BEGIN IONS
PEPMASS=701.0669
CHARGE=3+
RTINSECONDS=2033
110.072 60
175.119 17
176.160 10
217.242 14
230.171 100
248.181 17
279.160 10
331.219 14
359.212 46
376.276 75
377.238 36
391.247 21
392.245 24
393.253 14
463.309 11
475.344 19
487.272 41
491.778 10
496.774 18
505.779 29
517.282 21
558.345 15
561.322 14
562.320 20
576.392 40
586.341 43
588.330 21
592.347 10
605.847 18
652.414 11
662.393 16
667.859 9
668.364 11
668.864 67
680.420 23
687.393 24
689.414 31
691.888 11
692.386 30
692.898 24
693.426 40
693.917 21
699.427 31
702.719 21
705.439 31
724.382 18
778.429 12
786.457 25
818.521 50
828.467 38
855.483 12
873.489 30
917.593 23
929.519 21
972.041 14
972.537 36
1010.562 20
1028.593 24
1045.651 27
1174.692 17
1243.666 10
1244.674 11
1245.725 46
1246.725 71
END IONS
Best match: (tmt)-LEHDK(tmt)EIWESK(tmt)
Match confidence: 0.95
Mods: a TMT 6/10/11-plex tag on the N-terminus, a TMT 6/10/11-plex tag on K5 and a TMT 6/10/11-plex tag on K11
Error: -1.7 ppm
Share of listed intensity explained: 21%
Backbone bonds with an ion: 6 of 10
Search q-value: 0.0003
Source protein: Golgin B1 (Golgb1, G3V6A8)
Neutral mass: 2100.179 Da
Order not fixed by the main ion series: L1-D4, K5-E6
Peak identities: 110.072 imm. H | 230.171 tag ion | 376.276 y(1) | 463.309 y(2) | 592.347 y(3) | 605.847 b(6)++ | 662.393 b(7)++ | 689.414 y(7)++ | 724.382 b(4) | 778.429 y(4)

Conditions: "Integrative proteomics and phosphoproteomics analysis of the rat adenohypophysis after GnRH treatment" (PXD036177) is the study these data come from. This one is from Rattus norvegicus. Sample details: material: adenohypophysis; multiplexed conditions: negative control and GnRH (gonadorelin) treated. Digest: trypsin. The spectra come from Q Exactive HF, and fragmentation was by HCD.